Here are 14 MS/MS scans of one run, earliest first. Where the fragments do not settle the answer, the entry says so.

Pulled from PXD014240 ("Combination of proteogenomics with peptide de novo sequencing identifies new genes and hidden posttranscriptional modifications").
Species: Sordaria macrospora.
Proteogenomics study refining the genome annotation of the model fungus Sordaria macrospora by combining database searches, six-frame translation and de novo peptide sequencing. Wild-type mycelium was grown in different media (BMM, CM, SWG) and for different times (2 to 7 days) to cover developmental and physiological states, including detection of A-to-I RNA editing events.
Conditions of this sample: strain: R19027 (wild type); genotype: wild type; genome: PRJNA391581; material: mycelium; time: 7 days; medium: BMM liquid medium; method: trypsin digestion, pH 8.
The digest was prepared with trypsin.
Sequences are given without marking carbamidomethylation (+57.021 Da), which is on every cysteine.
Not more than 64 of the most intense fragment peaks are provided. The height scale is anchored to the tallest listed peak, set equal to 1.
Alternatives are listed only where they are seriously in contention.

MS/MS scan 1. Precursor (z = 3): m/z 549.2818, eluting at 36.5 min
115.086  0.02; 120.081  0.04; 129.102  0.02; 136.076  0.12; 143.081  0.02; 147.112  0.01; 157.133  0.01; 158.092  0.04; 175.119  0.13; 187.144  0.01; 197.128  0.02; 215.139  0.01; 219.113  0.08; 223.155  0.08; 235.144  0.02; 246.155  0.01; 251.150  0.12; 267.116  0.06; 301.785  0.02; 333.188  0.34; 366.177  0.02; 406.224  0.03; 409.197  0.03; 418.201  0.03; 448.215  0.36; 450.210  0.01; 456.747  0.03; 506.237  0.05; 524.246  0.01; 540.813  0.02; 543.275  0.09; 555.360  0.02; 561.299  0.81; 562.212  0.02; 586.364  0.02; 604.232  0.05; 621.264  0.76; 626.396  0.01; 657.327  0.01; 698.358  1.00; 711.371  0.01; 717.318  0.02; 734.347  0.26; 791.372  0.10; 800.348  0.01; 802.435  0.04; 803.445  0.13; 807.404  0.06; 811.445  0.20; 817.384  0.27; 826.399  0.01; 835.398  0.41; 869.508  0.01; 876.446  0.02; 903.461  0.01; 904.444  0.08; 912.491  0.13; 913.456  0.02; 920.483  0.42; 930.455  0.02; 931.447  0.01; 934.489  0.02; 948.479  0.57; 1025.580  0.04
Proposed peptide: REGYDITLHLDSAR
Conf.: 99%
Annotated peaks:
| m/z | ion |
|---|---|
| 175.119 | y1 |
| 246.155 | y2 |
| 333.188 | y3 |
| 448.215 | y4 |
| 561.299 | y5 |
| 698.358 | y6 |
| 811.445 | y7 |
| 406.224 | y7(2+) |
| 912.491 | y8 |
| 456.747 | y8(2+) |
| 1025.580 | y9 |
| 506.237 | b4 |
| 621.264 | b5 |
| 734.347 | b6 |
| 835.398 | b7 |
| 418.201 | b7(2+) |
| 948.479 | b8 |
| 543.275 | b9(2+) |
| 657.327 | b11(2+) |
| 158.092 | y1-NH3 |
| 604.232 | b5-NH3 |
| 717.318 | b6-NH3 |
| 817.384 | b7-H2O |
| 409.197 | b7-H2O(2+) |
| 931.447 | b8-NH3 |
| 807.404 | a7 |
| 920.483 | a8 |
| 187.144 | int. IT-CO |
| 197.128 | int. IT-H2O |
| 215.139 | int. IT |
| 223.155 | int. LH-CO |
| 251.150 | int. LH |
| 366.177 | int. HLD |
| 136.076 | Y immonium |

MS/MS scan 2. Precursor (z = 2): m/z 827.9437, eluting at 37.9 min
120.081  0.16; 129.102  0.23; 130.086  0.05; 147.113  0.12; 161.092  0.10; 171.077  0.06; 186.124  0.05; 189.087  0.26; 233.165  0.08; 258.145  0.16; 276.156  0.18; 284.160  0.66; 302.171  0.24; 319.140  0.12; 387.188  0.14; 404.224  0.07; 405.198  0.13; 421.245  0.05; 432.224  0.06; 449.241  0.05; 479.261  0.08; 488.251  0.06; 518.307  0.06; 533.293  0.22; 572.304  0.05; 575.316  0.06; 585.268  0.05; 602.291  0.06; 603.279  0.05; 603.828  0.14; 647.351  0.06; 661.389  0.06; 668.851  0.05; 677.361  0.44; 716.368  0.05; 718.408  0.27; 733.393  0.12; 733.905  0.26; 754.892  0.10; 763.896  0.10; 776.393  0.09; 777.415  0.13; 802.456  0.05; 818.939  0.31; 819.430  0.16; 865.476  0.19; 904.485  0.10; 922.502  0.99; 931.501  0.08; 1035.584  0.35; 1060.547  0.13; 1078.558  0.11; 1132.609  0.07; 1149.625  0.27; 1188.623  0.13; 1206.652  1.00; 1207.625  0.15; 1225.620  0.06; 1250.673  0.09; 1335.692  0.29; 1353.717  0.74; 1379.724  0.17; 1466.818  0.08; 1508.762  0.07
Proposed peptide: TSIFGNLGFGKKEEK
Conf.: 99%
Annotated peaks:
| m/z | ion |
|---|---|
| 147.113 | y1 |
| 276.156 | y2 |
| 405.198 | y3 |
| 533.293 | y4 |
| 661.389 | y5 |
| 718.408 | y6 |
| 865.476 | y7 |
| 922.502 | y8 |
| 1035.584 | y9 |
| 1149.625 | y10 |
| 575.316 | y10(2+) |
| 1206.652 | y11 |
| 603.828 | y11(2+) |
| 1353.717 | y12 |
| 677.361 | y12(2+) |
| 1466.818 | y13 |
| 733.905 | y13(2+) |
| 777.415 | y14(2+) |
| 189.087 | b2 |
| 302.171 | b3 |
| 449.241 | b4 |
| 733.393 | b7 |
| 1250.673 | b12 |
| 1379.724 | b13 |
| 1508.762 | b14 |
| 754.892 | b14(2+) |
| 129.102 | y1-H2O |
| 130.086 | y1-NH3 |
| 258.145 | y2-H2O |
| 387.188 | y3-H2O |
| 904.485 | y8-H2O |
| 1132.609 | y10-NH3 |
| 1188.623 | y11-H2O |
| 1335.692 | y12-H2O |
| 668.851 | y12-NH3(2+) |
| 171.077 | b2-H2O |
| 284.160 | b3-H2O |
| 488.251 | b5-H2O |
| 602.291 | b6-H2O |
| 603.279 | b6-NH3 |
| 716.368 | b7-NH3 |
| 161.092 | a2 |
| 421.245 | a4 |
| 818.939 | prec-H2O(2+) |
| 819.430 | prec-NH3(2+) |
| 186.124 | int. GK |
| 319.140 | int. FGN |
| 432.224 | int. IFGN |
| 120.081 | F immonium |

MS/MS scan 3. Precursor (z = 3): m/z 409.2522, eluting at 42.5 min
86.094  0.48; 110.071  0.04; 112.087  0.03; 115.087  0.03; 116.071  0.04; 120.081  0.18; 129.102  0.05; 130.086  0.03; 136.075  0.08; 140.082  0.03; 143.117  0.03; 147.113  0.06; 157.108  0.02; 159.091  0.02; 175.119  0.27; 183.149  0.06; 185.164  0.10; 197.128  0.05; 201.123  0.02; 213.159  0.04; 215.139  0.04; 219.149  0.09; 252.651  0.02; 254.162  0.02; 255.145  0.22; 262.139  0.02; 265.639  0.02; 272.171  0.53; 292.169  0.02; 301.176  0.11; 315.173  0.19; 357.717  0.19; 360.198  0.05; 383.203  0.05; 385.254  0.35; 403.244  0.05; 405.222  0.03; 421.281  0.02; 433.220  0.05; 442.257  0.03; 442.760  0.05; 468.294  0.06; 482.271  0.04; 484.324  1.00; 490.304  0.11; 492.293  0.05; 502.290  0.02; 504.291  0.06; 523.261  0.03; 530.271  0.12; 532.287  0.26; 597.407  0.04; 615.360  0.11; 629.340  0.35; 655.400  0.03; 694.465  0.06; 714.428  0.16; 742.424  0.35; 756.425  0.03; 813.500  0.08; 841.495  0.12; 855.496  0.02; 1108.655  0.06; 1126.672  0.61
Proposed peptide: KTNRELVLPR
Conf.: 40%
Alternative assignments: KTNREVLLPR, probability 30%; another sequence or form, probability 30%
The order of two neighbouring residues is in doubt.
Annotated peaks (first sequence):
| m/z | ion |
|---|---|
| 175.119 | y1 |
| 272.171 | y2 |
| 385.254 | y3 |
| 484.324 | y4 |
| 597.407 | y5 |
| 629.340 | b5 |
| 315.173 | b5(2+) |
| 742.424 | b6 |
| 841.495 | b7 |
| 157.108 | y1-H2O |
| 254.162 | y2-H2O |
| 255.145 | y2-NH3 |
| 714.428 | a6 |
| 403.244 | prec-H2O(3+) |
| 185.164 | int. LV-CO |
| 213.159 | int. LV |
| 86.094 | L/I immonium |
| 112.087 | R-NH3 immonium |

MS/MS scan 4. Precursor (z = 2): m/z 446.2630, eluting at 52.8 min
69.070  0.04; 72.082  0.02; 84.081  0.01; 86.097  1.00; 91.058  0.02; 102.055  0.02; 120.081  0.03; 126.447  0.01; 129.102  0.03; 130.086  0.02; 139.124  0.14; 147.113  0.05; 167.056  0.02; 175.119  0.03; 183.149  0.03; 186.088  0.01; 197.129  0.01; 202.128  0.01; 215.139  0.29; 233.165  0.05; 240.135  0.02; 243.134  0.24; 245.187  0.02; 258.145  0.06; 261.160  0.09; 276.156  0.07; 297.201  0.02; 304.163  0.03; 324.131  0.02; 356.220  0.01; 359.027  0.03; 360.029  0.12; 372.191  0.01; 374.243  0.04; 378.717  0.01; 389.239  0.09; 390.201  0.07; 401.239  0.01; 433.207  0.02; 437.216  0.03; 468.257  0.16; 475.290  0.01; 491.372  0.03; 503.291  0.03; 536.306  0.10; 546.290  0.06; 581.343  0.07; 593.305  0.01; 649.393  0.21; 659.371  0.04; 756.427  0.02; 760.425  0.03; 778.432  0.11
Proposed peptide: IELFLEK
Conf.: 99%
Annotated peaks:
| m/z | ion |
|---|---|
| 147.113 | y1 |
| 276.156 | y2 |
| 389.239 | y3 |
| 536.306 | y4 |
| 649.393 | y5 |
| 778.432 | y6 |
| 243.134 | b2 |
| 356.220 | b3 |
| 503.291 | b4 |
| 129.102 | y1-H2O |
| 130.086 | y1-NH3 |
| 258.145 | y2-H2O |
| 760.425 | y6-H2O |
| 215.139 | a2 |
| 475.290 | a4 |
| 233.165 | int. LF-CO |
| 261.160 | int. LF |
| 372.191 | int. ELF-H2O |
| 374.243 | int. LFL |
| 390.201 | int. ELF |
| 84.081 | K-NH3 immonium |
| 86.097 | L/I immonium |
| 102.055 | E immonium |
| 120.081 | F immonium |

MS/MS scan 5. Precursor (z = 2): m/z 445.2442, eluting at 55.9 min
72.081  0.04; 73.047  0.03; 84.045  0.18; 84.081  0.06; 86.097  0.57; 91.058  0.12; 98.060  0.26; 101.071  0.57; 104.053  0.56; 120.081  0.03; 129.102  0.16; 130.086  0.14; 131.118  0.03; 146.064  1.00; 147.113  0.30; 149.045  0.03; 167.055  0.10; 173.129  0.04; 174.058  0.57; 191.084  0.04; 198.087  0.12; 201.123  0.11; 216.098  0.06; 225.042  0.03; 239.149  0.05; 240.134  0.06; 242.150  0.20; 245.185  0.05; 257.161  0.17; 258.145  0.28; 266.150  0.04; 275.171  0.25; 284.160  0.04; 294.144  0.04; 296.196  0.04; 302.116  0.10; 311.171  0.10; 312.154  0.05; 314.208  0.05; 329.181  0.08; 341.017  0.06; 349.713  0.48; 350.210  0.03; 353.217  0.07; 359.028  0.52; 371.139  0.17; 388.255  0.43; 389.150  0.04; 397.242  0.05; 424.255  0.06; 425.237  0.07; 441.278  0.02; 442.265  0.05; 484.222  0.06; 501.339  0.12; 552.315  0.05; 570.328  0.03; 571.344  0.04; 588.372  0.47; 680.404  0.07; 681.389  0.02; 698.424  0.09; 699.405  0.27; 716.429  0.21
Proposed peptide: (ac)-MQSILQK
Conf.: 99%
Annotated peaks:
| m/z | ion |
|---|---|
| 147.113 | y1 |
| 275.171 | y2 |
| 388.255 | y3 |
| 501.339 | y4 |
| 588.372 | y5 |
| 716.429 | y6 |
| 174.058 | b1 |
| 302.116 | b2 |
| 389.150 | b3 |
| 129.102 | y1-H2O |
| 130.086 | y1-NH3 |
| 257.161 | y2-H2O |
| 258.145 | y2-NH3 |
| 571.344 | y5-NH3 |
| 698.424 | y6-H2O |
| 699.405 | y6-NH3 |
| 349.713 | y6-H2O(2+) |
| 371.139 | b3-H2O |
| 484.222 | b4-H2O |
| 146.064 | a1 |
| 173.129 | int. SI-CO |
| 198.087 | int. QS-H2O |
| 201.123 | int. SI |
| 216.098 | int. QS |
| 242.150 | int. LQ |
| 296.196 | int. SIL-H2O |
| 311.171 | int. QSI-H2O |
| 314.208 | int. SIL |
| 329.181 | int. QSI |
| 442.265 | int. QSIL |
| 84.045 | Q-NH3 immonium |
| 84.081 | K-NH3 immonium |
| 86.097 | L/I immonium |
| 101.071 | Q immonium |
| 104.053 | M immonium |

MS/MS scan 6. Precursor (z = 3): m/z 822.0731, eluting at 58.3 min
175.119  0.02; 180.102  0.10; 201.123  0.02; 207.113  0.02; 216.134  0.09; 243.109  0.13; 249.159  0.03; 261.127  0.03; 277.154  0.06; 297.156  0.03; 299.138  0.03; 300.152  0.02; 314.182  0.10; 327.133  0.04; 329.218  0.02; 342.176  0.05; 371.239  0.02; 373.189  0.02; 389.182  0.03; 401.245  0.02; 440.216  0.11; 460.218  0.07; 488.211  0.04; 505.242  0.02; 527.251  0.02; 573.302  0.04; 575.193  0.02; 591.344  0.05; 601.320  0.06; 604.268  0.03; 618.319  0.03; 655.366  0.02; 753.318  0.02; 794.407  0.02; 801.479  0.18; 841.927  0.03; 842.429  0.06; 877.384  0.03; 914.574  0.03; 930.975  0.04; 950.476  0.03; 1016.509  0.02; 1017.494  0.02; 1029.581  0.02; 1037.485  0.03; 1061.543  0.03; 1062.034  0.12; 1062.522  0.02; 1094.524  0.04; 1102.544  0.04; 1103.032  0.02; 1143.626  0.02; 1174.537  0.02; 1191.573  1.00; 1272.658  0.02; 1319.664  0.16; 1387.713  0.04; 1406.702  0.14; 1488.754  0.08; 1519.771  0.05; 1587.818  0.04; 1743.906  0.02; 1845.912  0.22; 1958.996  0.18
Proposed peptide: LM(ox)DEVCIVTDENDLPIGTASKK
Conf.: 99%
Annotated peaks:
| m/z | ion |
|---|---|
| 591.344 | y6 |
| 801.479 | y8 |
| 401.245 | y8(2+) |
| 914.574 | y9 |
| 1029.581 | y10 |
| 1143.626 | y11 |
| 1272.658 | y12 |
| 1387.713 | y13 |
| 1488.754 | y14 |
| 1587.818 | y15 |
| 794.407 | y15(2+) |
| 930.975 | y17(2+) |
| 1102.544 | y20(2+) |
| 261.127 | b2 |
| 604.268 | b5 |
| 877.384 | b7 |
| 842.429 | y16-NH3(2+) |
Likely also present: AGNVYLYYLSKPGSEGYANIQR [z=3] - y1 175.119, b3 243.109, b4 342.176, b5 505.242, y10 1094.524, y11 1191.573, y12 1319.664, y13 1406.702, y16 1845.912, y17 1958.996

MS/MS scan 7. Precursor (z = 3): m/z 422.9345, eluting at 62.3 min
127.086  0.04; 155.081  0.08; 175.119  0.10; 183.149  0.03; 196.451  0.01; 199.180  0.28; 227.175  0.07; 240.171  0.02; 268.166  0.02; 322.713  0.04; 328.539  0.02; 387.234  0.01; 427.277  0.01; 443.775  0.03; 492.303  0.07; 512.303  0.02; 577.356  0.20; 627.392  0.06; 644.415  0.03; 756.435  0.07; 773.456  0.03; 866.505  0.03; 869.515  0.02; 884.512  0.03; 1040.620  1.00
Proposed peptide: LLGPIESILRR
Conf.: 99%
Annotated peaks:
| m/z | ion |
|---|---|
| 175.119 | y1 |
| 644.415 | y5 |
| 322.713 | y5(2+) |
| 773.456 | y6 |
| 387.234 | y6(2+) |
| 443.775 | y7(2+) |
| 492.303 | y8(2+) |
| 328.539 | y8(3+) |
| 1040.620 | y9 |
| 577.356 | y10(2+) |
| 227.175 | b2 |
| 427.277 | y3-NH3 |
| 627.392 | y5-NH3 |
| 756.435 | y6-NH3 |
| 869.515 | y7-NH3 |
| 512.303 | y9-NH3(2+) |
| 199.180 | a2 |
| 127.086 | int. GP-CO |
| 155.081 | int. GP |
| 268.166 | int. LGP |

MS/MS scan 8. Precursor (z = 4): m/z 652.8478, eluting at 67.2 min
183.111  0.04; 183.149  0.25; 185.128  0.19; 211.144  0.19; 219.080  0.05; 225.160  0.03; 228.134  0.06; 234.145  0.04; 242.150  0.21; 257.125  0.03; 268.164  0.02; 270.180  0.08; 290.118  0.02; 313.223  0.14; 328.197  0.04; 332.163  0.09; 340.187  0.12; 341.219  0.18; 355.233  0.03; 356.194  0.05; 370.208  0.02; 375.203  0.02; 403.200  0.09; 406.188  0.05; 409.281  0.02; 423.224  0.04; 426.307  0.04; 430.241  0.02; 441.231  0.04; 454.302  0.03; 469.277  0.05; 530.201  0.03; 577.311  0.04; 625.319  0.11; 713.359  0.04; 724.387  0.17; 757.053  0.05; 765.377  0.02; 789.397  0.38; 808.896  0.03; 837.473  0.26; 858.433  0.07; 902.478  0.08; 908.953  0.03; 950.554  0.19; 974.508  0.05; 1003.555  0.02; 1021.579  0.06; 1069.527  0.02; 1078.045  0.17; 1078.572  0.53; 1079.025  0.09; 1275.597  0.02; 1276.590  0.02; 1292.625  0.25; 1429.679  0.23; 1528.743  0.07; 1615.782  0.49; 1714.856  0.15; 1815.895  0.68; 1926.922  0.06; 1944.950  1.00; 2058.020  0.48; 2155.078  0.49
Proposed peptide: AIGVLPLETVSVHPMRPLYEACR
Conf.: 99%
Annotated peaks:
| m/z | ion |
|---|---|
| 406.188 | y3 |
| 1292.625 | y10 |
| 1429.679 | y11 |
| 1528.743 | y12 |
| 1615.782 | y13 |
| 1714.856 | y14 |
| 1815.895 | y15 |
| 1944.950 | y16 |
| 2058.020 | y17 |
| 2155.078 | y18 |
| 1078.045 | y18(2+) |
| 185.128 | b2 |
| 242.150 | b3 |
| 341.219 | b4 |
| 454.302 | b5 |
| 1275.597 | y10-NH3 |
| 1926.922 | y16-H2O |
| 1069.527 | y18-NH3(2+) |
| 313.223 | a4 |
| 426.307 | a5 |
| 183.149 | int. LP-CO |
| 211.144 | int. LP |
| 270.180 | int. IGV |
| 340.187 | int. PLE |
| 441.231 | int. PLET |
| 1276.590 | y10-NH3 M+1 |

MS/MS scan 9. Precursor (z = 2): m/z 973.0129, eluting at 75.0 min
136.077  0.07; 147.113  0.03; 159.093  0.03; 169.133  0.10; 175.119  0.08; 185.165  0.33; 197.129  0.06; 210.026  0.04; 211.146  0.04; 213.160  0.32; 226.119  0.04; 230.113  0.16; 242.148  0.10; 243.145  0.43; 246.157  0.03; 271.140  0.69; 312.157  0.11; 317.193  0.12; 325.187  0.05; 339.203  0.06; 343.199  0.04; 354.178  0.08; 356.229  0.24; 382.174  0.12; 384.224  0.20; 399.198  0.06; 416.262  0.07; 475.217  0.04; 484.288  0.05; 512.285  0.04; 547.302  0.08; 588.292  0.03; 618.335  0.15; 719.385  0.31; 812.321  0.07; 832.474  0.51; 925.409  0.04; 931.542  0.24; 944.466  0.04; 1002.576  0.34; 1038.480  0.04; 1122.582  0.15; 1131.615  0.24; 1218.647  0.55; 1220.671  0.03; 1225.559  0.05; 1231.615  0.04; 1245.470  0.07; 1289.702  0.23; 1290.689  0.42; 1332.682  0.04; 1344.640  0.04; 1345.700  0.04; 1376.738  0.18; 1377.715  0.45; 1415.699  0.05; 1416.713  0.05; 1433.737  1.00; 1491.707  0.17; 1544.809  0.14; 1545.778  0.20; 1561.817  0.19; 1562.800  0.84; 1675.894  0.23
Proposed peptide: GGGVIQGSASEAVLTAMVAAR
Conf.: 99%
Annotated peaks:
| m/z | ion |
|---|---|
| 175.119 | y1 |
| 246.157 | y2 |
| 317.193 | y3 |
| 416.262 | y4 |
| 547.302 | y5 |
| 618.335 | y6 |
| 719.385 | y7 |
| 832.474 | y8 |
| 931.542 | y9 |
| 1002.576 | y10 |
| 1131.615 | y11 |
| 1218.647 | y12 |
| 1289.702 | y13 |
| 1376.738 | y14 |
| 1433.737 | y15 |
| 1561.817 | y16 |
| 271.140 | b4 |
| 384.224 | b5 |
| 512.285 | b6 |
| 1416.713 | y15-NH3 |
| 243.145 | a4 |
| 356.229 | a5 |
| 484.288 | a6 |
| 185.165 | int. VI-CO |
| 213.160 | int. VI |
| 242.148 | int. IQ |

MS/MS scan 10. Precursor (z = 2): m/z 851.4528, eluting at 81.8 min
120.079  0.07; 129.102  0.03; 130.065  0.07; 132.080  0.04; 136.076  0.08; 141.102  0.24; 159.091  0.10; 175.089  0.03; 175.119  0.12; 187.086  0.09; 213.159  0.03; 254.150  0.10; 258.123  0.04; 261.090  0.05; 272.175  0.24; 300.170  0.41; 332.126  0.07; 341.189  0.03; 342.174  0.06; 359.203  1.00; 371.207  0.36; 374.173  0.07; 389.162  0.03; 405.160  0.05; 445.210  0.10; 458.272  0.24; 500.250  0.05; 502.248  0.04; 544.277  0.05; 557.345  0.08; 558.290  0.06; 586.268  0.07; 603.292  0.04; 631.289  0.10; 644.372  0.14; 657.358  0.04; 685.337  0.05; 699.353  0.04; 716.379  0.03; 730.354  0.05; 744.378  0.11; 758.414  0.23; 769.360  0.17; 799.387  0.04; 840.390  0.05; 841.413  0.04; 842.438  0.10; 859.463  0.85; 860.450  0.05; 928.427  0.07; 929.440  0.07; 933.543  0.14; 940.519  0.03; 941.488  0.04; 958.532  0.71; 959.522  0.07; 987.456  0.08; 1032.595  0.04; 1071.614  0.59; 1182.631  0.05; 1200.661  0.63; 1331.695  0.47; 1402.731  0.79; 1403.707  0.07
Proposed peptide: LWAMELVTNSVVPSR
Conf.: 99%
Annotated peaks:
| m/z | ion |
|---|---|
| 175.119 | y1 |
| 359.203 | y3 |
| 458.272 | y4 |
| 557.345 | y5 |
| 644.372 | y6 |
| 758.414 | y7 |
| 859.463 | y8 |
| 958.532 | y9 |
| 1071.614 | y10 |
| 1200.661 | y11 |
| 1331.695 | y12 |
| 1402.731 | y13 |
| 300.170 | b2 |
| 371.207 | b3 |
| 502.248 | b4 |
| 631.289 | b5 |
| 744.378 | b6 |
| 341.189 | y3-H2O |
| 342.174 | y3-NH3 |
| 940.519 | y9-H2O |
| 272.175 | a2 |
| 603.292 | a5 |
| 716.379 | a6 |
| 213.159 | int. LV |
| 258.123 | int. WA |
| 261.090 | int. ME |
| 332.126 | int. AME |
| 374.173 | int. MEL |
| 389.162 | int. WAM |
| 445.210 | int. AMEL |
| 159.091 | W immonium |

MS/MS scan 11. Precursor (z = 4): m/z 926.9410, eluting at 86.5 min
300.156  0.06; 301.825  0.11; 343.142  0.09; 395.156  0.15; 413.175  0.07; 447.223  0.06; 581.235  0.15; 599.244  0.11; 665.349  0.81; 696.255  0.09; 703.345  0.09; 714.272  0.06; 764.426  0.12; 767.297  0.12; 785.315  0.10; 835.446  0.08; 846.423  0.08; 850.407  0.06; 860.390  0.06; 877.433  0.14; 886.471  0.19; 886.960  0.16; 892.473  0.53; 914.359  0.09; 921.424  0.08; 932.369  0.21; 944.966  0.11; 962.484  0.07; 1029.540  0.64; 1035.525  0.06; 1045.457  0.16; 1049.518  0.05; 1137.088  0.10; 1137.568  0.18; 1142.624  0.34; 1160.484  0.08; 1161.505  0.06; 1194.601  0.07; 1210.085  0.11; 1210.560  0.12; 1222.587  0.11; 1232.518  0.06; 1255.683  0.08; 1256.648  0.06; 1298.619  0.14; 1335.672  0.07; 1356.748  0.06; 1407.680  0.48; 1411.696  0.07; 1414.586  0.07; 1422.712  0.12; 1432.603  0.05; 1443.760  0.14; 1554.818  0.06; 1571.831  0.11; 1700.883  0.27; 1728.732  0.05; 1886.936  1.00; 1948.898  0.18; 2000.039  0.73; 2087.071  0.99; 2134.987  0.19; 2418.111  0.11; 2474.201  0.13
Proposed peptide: EGPEWDAFLDASNWSLDAEQSTIIHGAVPGHAQR
Conf.: 99%
Annotated peaks:
| m/z | ion |
|---|---|
| 665.349 | y6 |
| 764.426 | y7 |
| 835.446 | y8 |
| 892.473 | y9 |
| 1029.540 | y10 |
| 1142.624 | y11 |
| 1255.683 | y12 |
| 1356.748 | y13 |
| 1443.760 | y14 |
| 1571.831 | y15 |
| 1700.883 | y16 |
| 886.471 | y17(2+) |
| 1886.936 | y18 |
| 2000.039 | y19 |
| 2087.071 | y20 |
| 1137.088 | y21(2+) |
| 2474.201 | y23 |
| 599.244 | b5 |
| 714.272 | b6 |
| 785.315 | b7 |
| 932.369 | b8 |
| 1045.457 | b9 |
| 1160.484 | b10 |
| 1432.603 | b13 |
| 1554.818 | y15-NH3 |
| 1035.525 | y20-NH3(2+) |
| 395.156 | b4-H2O |
| 581.235 | b5-H2O |
| 696.255 | b6-H2O |
| 767.297 | b7-H2O |
| 914.359 | b8-H2O |
| 1414.586 | b13-H2O |
| 300.156 | int. LDA |
| 447.223 | int. DAFL |

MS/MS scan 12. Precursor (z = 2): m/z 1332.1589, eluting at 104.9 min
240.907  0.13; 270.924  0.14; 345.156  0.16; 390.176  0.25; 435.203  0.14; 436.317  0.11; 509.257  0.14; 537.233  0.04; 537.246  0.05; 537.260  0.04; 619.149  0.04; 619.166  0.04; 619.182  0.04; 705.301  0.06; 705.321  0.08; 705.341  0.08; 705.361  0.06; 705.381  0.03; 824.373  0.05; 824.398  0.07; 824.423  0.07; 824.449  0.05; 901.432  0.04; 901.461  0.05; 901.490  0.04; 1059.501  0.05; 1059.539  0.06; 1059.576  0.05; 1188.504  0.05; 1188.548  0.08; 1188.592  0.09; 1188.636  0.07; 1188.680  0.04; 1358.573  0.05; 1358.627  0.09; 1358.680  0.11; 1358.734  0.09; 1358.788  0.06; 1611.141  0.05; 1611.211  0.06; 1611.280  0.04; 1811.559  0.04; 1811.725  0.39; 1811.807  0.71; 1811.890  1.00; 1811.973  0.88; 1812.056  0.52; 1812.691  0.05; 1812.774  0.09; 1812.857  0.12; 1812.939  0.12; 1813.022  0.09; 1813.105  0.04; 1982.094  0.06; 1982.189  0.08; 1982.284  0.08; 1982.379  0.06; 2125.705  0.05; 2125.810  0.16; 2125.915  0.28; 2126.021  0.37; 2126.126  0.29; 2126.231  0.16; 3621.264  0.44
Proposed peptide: GGAGFFPFAPGGLEGIESAAALDDQLR
Conf.: 90%
Annotated peaks:
| m/z | ion |
|---|---|
| 901.461 | y8 |
| 1059.539 | y10 |
| 1188.592 | y11 |
| 1358.680 | y13 |
| 1811.890 | y18 |
| 390.176 | b5 |
| 537.246 | b6 |

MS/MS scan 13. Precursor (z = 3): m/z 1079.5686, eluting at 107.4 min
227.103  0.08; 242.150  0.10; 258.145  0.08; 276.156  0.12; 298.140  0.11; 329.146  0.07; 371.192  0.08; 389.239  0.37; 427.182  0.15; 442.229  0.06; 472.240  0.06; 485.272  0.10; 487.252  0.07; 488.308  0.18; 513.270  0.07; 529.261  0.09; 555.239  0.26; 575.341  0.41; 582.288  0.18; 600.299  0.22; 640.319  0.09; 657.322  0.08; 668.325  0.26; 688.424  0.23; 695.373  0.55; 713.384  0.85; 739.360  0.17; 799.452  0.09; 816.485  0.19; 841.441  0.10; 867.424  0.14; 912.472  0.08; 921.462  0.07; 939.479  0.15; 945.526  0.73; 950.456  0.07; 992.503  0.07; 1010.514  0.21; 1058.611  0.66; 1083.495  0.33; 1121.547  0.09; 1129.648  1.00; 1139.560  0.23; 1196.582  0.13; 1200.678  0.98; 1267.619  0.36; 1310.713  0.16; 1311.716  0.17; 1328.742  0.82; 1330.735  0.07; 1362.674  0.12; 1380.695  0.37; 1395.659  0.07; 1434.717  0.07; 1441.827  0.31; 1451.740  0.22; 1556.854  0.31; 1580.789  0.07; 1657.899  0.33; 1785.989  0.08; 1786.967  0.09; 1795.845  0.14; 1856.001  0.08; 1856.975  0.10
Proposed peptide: EVDKQLPEAEQLAQTDIQAAIEQLSVLEK
Conf.: 99%
Annotated peaks:
| m/z | ion |
|---|---|
| 276.156 | y2 |
| 389.239 | y3 |
| 488.308 | y4 |
| 575.341 | y5 |
| 688.424 | y6 |
| 816.485 | y7 |
| 945.526 | y8 |
| 1058.611 | y9 |
| 1129.648 | y10 |
| 1200.678 | y11 |
| 1328.742 | y12 |
| 1441.827 | y13 |
| 1556.854 | y14 |
| 1657.899 | y15 |
| 472.240 | b4 |
| 600.299 | b5 |
| 713.384 | b6 |
| 939.479 | b8 |
| 1010.514 | b9 |
| 1139.560 | b10 |
| 1267.619 | b11 |
| 1380.695 | b12 |
| 1451.740 | b13 |
| 258.145 | y2-H2O |
| 799.452 | y7-NH3 |
| 1311.716 | y12-NH3 |
| 582.288 | b5-H2O |
| 695.373 | b6-H2O |
| 921.462 | b8-H2O |
| 992.503 | b9-H2O |
| 1121.547 | b10-H2O |
| 1434.717 | b13-NH3 |
| 227.103 | int. PE |
| 242.150 | int. QL |
| 298.140 | int. PEA |
| 329.146 | int. AEQ |
| 371.192 | int. EQL |
| 427.182 | int. PEAE |
| 442.229 | int. AEQL |
| 485.272 | int. DKQL |
| 555.239 | int. PEAEQ |
| 668.325 | int. PEAEQL |

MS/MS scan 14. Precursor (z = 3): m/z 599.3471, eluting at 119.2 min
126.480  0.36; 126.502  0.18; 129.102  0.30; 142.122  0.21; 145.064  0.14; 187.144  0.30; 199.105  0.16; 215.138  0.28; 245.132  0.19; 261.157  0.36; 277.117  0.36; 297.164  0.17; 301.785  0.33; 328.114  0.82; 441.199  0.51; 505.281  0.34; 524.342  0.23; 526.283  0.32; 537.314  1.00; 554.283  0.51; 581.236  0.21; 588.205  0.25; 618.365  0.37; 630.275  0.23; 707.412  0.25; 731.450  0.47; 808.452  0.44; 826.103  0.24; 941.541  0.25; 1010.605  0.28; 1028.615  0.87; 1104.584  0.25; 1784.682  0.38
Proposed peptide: LTPDDLLPTVLLMINK
Conf.: 90%
Annotated peaks:
| m/z | ion |
|---|---|
| 261.157 | y2 |
| 505.281 | y4 |
| 618.365 | y5 |
| 731.450 | y6 |
| 1028.615 | y9 |
| 215.138 | b2 |
| 129.102 | y1-H2O |
| 1010.605 | y9-H2O |
| 187.144 | a2 |
| 328.114 | int. PDD |
| 441.199 | int. PDDL |
| 524.342 | int. PTVLL |
| 554.283 | int. PDDLL |